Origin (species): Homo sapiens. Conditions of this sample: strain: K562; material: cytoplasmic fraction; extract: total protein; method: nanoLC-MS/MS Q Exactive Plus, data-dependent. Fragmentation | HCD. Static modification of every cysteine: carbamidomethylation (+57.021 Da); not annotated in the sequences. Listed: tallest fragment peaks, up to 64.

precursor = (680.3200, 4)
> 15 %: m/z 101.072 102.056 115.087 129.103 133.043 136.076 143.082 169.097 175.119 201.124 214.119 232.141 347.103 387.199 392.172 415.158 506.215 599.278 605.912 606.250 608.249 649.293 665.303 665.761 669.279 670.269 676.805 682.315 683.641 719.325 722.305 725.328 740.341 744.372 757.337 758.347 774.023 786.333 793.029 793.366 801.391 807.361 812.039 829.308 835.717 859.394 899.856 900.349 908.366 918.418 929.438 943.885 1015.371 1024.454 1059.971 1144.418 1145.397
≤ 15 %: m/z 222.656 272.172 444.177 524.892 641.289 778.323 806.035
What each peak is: a2 at 115.087; Imm-Y at 136.076; b2 at 143.082; y1 at 175.119; b3 at 214.119; y3 at 387.199; y5 at 599.278; y20 3+ at 683.641; y22 3+ at 740.341; y23 3+ at 774.023; y24 3+ at 793.029; y24 3+ M+1 at 793.366; y25 3+ at 812.039; y26 3+ at 835.717; y27 3+ at 859.394
Likeliest peptide: AAAAGGTGLGAGASYGSAADRDRDPDPDR
Match probability: 90%
PTMs: none
Precursor error: +4.4 ppm
Share of listed intensity explained: 38%
Bonds covered: 10 of 28
Source protein: Alkyldihydroxyacetonephosphate synthase, peroxisomal (AGPS, O00116)
Location: 5-33
Residues whose order the peaks leave open: G8-L9, G10-D24, P25-D26, P27-D28